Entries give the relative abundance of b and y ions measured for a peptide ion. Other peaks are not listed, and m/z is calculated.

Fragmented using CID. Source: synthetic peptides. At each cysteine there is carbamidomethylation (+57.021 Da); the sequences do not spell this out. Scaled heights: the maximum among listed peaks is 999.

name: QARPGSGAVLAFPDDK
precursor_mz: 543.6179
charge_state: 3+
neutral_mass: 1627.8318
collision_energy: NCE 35
msms:
  - mz: 692.325
    intensity: 999
    label: "y6"
  - mz: 504.783
    intensity: 940
    label: "b11²⁺"
  - mz: 621.288
    intensity: 903
    label: "y5"
  - mz: 469.264
    intensity: 765
    label: "b10²⁺"
  - mz: 412.722
    intensity: 653
    label: "b9²⁺"
  - mz: 578.317
    intensity: 503
    label: "b12²⁺"
  - mz: 805.409
    intensity: 448
    label: "y7"
  - mz: 403.208
    intensity: 377
    label: "y7²⁺"
  - mz: 474.219
    intensity: 333
    label: "y4"
  - mz: 824.437
    intensity: 261
    label: "b9"
  - mz: 725.369
    intensity: 187
    label: "b8"
  - mz: 363.188
    intensity: 145
    label: "b8²⁺"
  - mz: 452.742
    intensity: 102
    label: "y8²⁺"
  - mz: 741.870
    intensity: 90
    label: "b15²⁺"
  - mz: 262.140
    intensity: 74
    label: "y2"
  - mz: 356.204
    intensity: 70
    label: "b3"
  - mz: 488.261
    intensity: 62
    label: "y9²⁺"
  - mz: 684.357
    intensity: 58
    label: "b14²⁺"
  - mz: 715.375
    intensity: 52
    label: "y14²⁺"
  - mz: 311.148
    intensity: 48
    label: "y5²⁺"
  - mz: 453.257
    intensity: 45
    label: "b4"
  - mz: 597.310
    intensity: 40
    label: "b6"
  - mz: 637.325
    intensity: 39
    label: "y13²⁺"
  - mz: 510.278
    intensity: 39
    label: "b5"
  - mz: 750.894
    intensity: 39
    label: "y15²⁺"
  - mz: 904.477
    intensity: 35
    label: "y8"
  - mz: 654.332
    intensity: 30
    label: "b7"
  - mz: 377.167
    intensity: 25
    label: "y3"
  - mz: 937.521
    intensity: 25
    label: "b10"
  - mz: 227.132
    intensity: 23
    label: "b4²⁺"
  - mz: 299.159
    intensity: 13
    label: "b6²⁺"
  - mz: 200.103
    intensity: 9
    label: "b2"
  - mz: 237.613
    intensity: 8
    label: "y4²⁺"
  - mz: 1008.559
    intensity: 7
    label: "b11"
  - mz: 189.087
    intensity: 2
    label: "y3²⁺"
  - mz: 1119.568
    intensity: 2
    label: "y11"
  - mz: 1176.589
    intensity: 2
    label: "y12"
  - mz: 1032.536
    intensity: 2
    label: "y10"
  - mz: 1155.627
    intensity: 1
    label: "b12"
  - mz: 1273.642
    intensity: 1
    label: "y13"
  - mz: 178.606
    intensity: 1
    label: "b3²⁺"

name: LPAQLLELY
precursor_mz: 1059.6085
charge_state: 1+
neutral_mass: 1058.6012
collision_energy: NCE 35
msms:
  - mz: 765.451
    intensity: 999
    label: "b7"
  - mz: 878.535
    intensity: 663
    label: "b8"
  - mz: 523.324
    intensity: 222
    label: "b5"
  - mz: 636.408
    intensity: 162
    label: "b6"
  - mz: 410.240
    intensity: 142
    label: "b4"
  - mz: 778.435
    intensity: 23
    label: "y6"
  - mz: 537.292
    intensity: 21
    label: "y4"
  - mz: 946.524
    intensity: 20
    label: "y8"
  - mz: 424.208
    intensity: 14
    label: "y3"
  - mz: 650.376
    intensity: 10
    label: "y5"
  - mz: 849.472
    intensity: 6
    label: "y7"

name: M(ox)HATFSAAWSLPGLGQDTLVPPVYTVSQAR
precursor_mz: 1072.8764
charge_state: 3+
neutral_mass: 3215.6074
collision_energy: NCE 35
msms:
  - mz: 1117.600
    intensity: 999
    label: "y10"
  - mz: 999.536
    intensity: 252
    label: "y19²⁺"
  - mz: 559.304
    intensity: 238
    label: "y10²⁺"
  - mz: 1219.556
    intensity: 128
    label: "b11"
  - mz: 1216.668
    intensity: 103
    label: "y11"
  - mz: 1000.980
    intensity: 99
    label: "b19²⁺"
  - mz: 1020.547
    intensity: 80
    label: "y9"
  - mz: 1019.440
    intensity: 60
    label: "b9"
  - mz: 824.426
    intensity: 55
    label: "y7"
  - mz: 1430.800
    intensity: 40
    label: "y13"
  - mz: 1431.245
    intensity: 40
    label: "y27²⁺"
  - mz: 944.438
    intensity: 37
    label: "b18²⁺"
  - mz: 1486.715
    intensity: 35
    label: "b14"
  - mz: 951.010
    intensity: 33
    label: "y18²⁺"
  - mz: 560.315
    intensity: 30
    label: "y5"
  - mz: 833.361
    intensity: 26
    label: "b8"
  - mz: 1192.634
    intensity: 24
    label: "y22²⁺"
  - mz: 1329.753
    intensity: 19
    label: "y12"
  - mz: 1197.102
    intensity: 18
    label: "b23²⁺"
  - mz: 836.401
    intensity: 17
    label: "b16²⁺"
  - mz: 1106.472
    intensity: 17
    label: "b10"
  - mz: 893.914
    intensity: 16
    label: "b17²⁺"
  - mz: 1099.594
    intensity: 16
    label: "y21²⁺"
  - mz: 923.495
    intensity: 16
    label: "y8"
  - mz: 661.363
    intensity: 16
    label: "y6"
  - mz: 1278.633
    intensity: 15
    label: "b24²⁺"
  - mz: 1545.827
    intensity: 13
    label: "y14"
  - mz: 608.838
    intensity: 13
    label: "y11²⁺"
  - mz: 461.247
    intensity: 12
    label: "y4"
  - mz: 1380.721
    intensity: 11
    label: "y26²⁺"
  - mz: 1373.631
    intensity: 10
    label: "b13"
  - mz: 1263.671
    intensity: 10
    label: "y24²⁺"
  - mz: 743.861
    intensity: 9
    label: "b14²⁺"
  - mz: 510.777
    intensity: 9
    label: "y9²⁺"
  - mz: 1316.609
    intensity: 8
    label: "b12"
  - mz: 1486.237
    intensity: 7
    label: "b28²⁺"
  - mz: 1998.065
    intensity: 6
    label: "y19"
  - mz: 1730.907
    intensity: 6
    label: "y16"
  - mz: 762.324
    intensity: 5
    label: "b7"
  - mz: 457.186
    intensity: 5
    label: "b4"
  - mz: 1099.041
    intensity: 5
    label: "b21²⁺"
  - mz: 1673.886
    intensity: 5
    label: "y15"
  - mz: 865.957
    intensity: 5
    label: "y16²⁺"
  - mz: 604.255
    intensity: 5
    label: "b5"
  - mz: 374.215
    intensity: 5
    label: "y3"
  - mz: 1543.736
    intensity: 4
    label: "b15"
  - mz: 687.319
    intensity: 4
    label: "b13²⁺"
  - mz: 462.251
    intensity: 3
    label: "y8²⁺"
  - mz: 1466.764
    intensity: 3
    label: "y28²⁺"
  - mz: 772.372
    intensity: 3
    label: "b15²⁺"
  - mz: 773.417
    intensity: 3
    label: "y14²⁺"
  - mz: 1147.567
    intensity: 3
    label: "b22²⁺"
  - mz: 691.287
    intensity: 3
    label: "b6"
  - mz: 417.184
    intensity: 3
    label: "b8²⁺"
  - mz: 665.380
    intensity: 2
    label: "y12²⁺"
  - mz: 356.139
    intensity: 2
    label: "b3"
  - mz: 553.740
    intensity: 2
    label: "b10²⁺"
  - mz: 610.282
    intensity: 2
    label: "b11²⁺"
  - mz: 658.808
    intensity: 2
    label: "b12²⁺"
  - mz: 412.717
    intensity: 1
    label: "y7²⁺"
  - mz: 1843.991
    intensity: 1
    label: "y17"
  - mz: 1329.157
    intensity: 1
    label: "b25²⁺"
  - mz: 1671.795
    intensity: 1
    label: "b16"
  - mz: 346.147
    intensity: 1
    label: "b6²⁺"
  - mz: 1786.822
    intensity: 1
    label: "b17"
  - mz: 1901.013
    intensity: 1
    label: "y18"

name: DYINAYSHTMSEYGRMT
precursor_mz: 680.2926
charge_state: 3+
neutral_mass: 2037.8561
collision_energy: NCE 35
msms:
  - mz: 824.348
    intensity: 999
    label: "y14²⁺"
  - mz: 650.276
    intensity: 935
    label: "y11²⁺"
  - mz: 880.890
    intensity: 786
    label: "y15²⁺"
  - mz: 843.367
    intensity: 551
    label: "y7"
  - mz: 960.406
    intensity: 500
    label: "b16²⁺"
  - mz: 627.292
    intensity: 447
    label: "y5"
  - mz: 788.325
    intensity: 444
    label: "b13²⁺"
  - mz: 314.150
    intensity: 437
    label: "y5²⁺"
  - mz: 464.229
    intensity: 368
    label: "y4"
  - mz: 894.886
    intensity: 312
    label: "b15²⁺"
  - mz: 816.835
    intensity: 280
    label: "b14²⁺"
  - mz: 767.327
    intensity: 266
    label: "y13²⁺"
  - mz: 279.098
    intensity: 249
    label: "b2"
  - mz: 731.808
    intensity: 235
    label: "y12²⁺"
  - mz: 642.272
    intensity: 206
    label: "b11²⁺"
  - mz: 251.106
    intensity: 187
    label: "y2"
  - mz: 756.334
    intensity: 179
    label: "y6"
  - mz: 1065.464
    intensity: 174
    label: "b9"
  - mz: 577.262
    intensity: 144
    label: "b5"
  - mz: 706.793
    intensity: 117
    label: "b12²⁺"
  - mz: 1196.504
    intensity: 107
    label: "b10"
  - mz: 606.760
    intensity: 88
    label: "y10²⁺"
  - mz: 964.416
    intensity: 77
    label: "b8"
  - mz: 392.182
    intensity: 72
    label: "b3"
  - mz: 962.422
    intensity: 71
    label: "y16²⁺"
  - mz: 740.325
    intensity: 63
    label: "b6"
  - mz: 827.357
    intensity: 50
    label: "b7"
  - mz: 487.707
    intensity: 45
    label: "y8²⁺"
  - mz: 482.712
    intensity: 35
    label: "b8²⁺"
  - mz: 407.207
    intensity: 31
    label: "y3"
  - mz: 974.407
    intensity: 29
    label: "y8"
  - mz: 1412.579
    intensity: 25
    label: "b12"
  - mz: 1075.455
    intensity: 18
    label: "y9"
  - mz: 1283.536
    intensity: 16
    label: "b11"
  - mz: 378.671
    intensity: 15
    label: "y6²⁺"
  - mz: 1212.514
    intensity: 6
    label: "y10"
  - mz: 1299.546
    intensity: 6
    label: "y11"
  - mz: 232.618
    intensity: 5
    label: "y4²⁺"
  - mz: 1462.609
    intensity: 1
    label: "y12"

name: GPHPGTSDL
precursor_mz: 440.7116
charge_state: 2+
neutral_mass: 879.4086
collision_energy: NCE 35
msms:
  - mz: 749.321
    intensity: 999
    label: "b8"
  - mz: 375.164
    intensity: 759
    label: "b8²⁺"
  - mz: 589.283
    intensity: 693
    label: "y6"
  - mz: 292.140
    intensity: 489
    label: "b3"
  - mz: 634.294
    intensity: 336
    label: "b7"
  - mz: 547.262
    intensity: 240
    label: "b6"
  - mz: 247.129
    intensity: 239
    label: "y2"
  - mz: 274.135
    intensity: 215
    label: "b6²⁺"
  - mz: 132.102
    intensity: 158
    label: "y1"
  - mz: 334.161
    intensity: 99
    label: "y3"
  - mz: 726.342
    intensity: 24
    label: "y7"
  - mz: 446.215
    intensity: 22
    label: "b5"
  - mz: 412.201
    intensity: 21
    label: "y8²⁺"
  - mz: 317.651
    intensity: 15
    label: "b7²⁺"
  - mz: 492.230
    intensity: 13
    label: "y5"
  - mz: 389.193
    intensity: 12
    label: "b4"
  - mz: 155.081
    intensity: 10
    label: "b2"
  - mz: 435.209
    intensity: 3
    label: "y4"
  - mz: 363.674
    intensity: 3
    label: "y7²⁺"
  - mz: 195.100
    intensity: 1
    label: "b4²⁺"

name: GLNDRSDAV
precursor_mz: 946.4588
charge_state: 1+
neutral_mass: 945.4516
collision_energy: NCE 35
msms:
  - mz: 758.343
    intensity: 999
    label: "b7"
  - mz: 547.283
    intensity: 311
    label: "y5"
  - mz: 829.380
    intensity: 101
    label: "b8"
  - mz: 556.284
    intensity: 84
    label: "b5"
  - mz: 643.316
    intensity: 46
    label: "b6"
  - mz: 776.353
    intensity: 28
    label: "y7"
  - mz: 662.310
    intensity: 25
    label: "y6"
  - mz: 400.183
    intensity: 9
    label: "b4"
  - mz: 391.182
    intensity: 4
    label: "y4"
  - mz: 285.156
    intensity: 3
    label: "b3"
  - mz: 889.437
    intensity: 3
    label: "y8"

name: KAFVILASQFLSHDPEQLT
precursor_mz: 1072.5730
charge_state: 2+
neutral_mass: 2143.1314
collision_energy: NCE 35
msms:
  - mz: 1013.044
    intensity: 999
    label: "b18²⁺"
  - mz: 956.502
    intensity: 519
    label: "b17²⁺"
  - mz: 1557.842
    intensity: 129
    label: "b14"
  - mz: 1218.724
    intensity: 65
    label: "b11"
  - mz: 926.421
    intensity: 51
    label: "y8"
  - mz: 892.473
    intensity: 51
    label: "b16²⁺"
  - mz: 1401.664
    intensity: 43
    label: "y12"
  - mz: 1039.505
    intensity: 38
    label: "y9"
  - mz: 1472.702
    intensity: 36
    label: "y13"
  - mz: 743.481
    intensity: 36
    label: "b7"
  - mz: 587.304
    intensity: 35
    label: "y5"
  - mz: 1442.815
    intensity: 34
    label: "b13"
  - mz: 958.572
    intensity: 32
    label: "b9"
  - mz: 1105.641
    intensity: 29
    label: "b10"
  - mz: 1186.574
    intensity: 28
    label: "y10"
  - mz: 1305.757
    intensity: 27
    label: "b12"
  - mz: 672.444
    intensity: 26
    label: "b6"
  - mz: 1585.786
    intensity: 26
    label: "y14"
  - mz: 1783.938
    intensity: 25
    label: "b16"
  - mz: 839.389
    intensity: 25
    label: "y7"
  - mz: 559.360
    intensity: 20
    label: "b5"
  - mz: 779.425
    intensity: 17
    label: "b14²⁺"
  - mz: 830.513
    intensity: 17
    label: "b8"
  - mz: 827.951
    intensity: 14
    label: "b15²⁺"
  - mz: 1698.870
    intensity: 11
    label: "y15"
  - mz: 702.330
    intensity: 10
    label: "y6"
  - mz: 1314.632
    intensity: 8
    label: "y11"
  - mz: 446.276
    intensity: 7
    label: "b4"
  - mz: 1654.895
    intensity: 4
    label: "b15"
  - mz: 1008.525
    intensity: 4
    label: "y18²⁺"
  - mz: 1797.938
    intensity: 3
    label: "y16"
  - mz: 361.208
    intensity: 3
    label: "y3"
  - mz: 701.336
    intensity: 2
    label: "y12²⁺"
  - mz: 793.396
    intensity: 2
    label: "y14²⁺"
  - mz: 347.208
    intensity: 1
    label: "b3"
  - mz: 1911.996
    intensity: 1
    label: "b17"
  - mz: 721.911
    intensity: 1
    label: "b13²⁺"
  - mz: 899.473
    intensity: 1
    label: "y16²⁺"
  - mz: 1945.007
    intensity: 1
    label: "y17"
  - mz: 490.251
    intensity: 1
    label: "y4"
  - mz: 553.324
    intensity: 1
    label: "b10²⁺"
  - mz: 653.382
    intensity: 1
    label: "b12²⁺"
  - mz: 609.866
    intensity: 1
    label: "b11²⁺"
  - mz: 520.256
    intensity: 1
    label: "y9²⁺"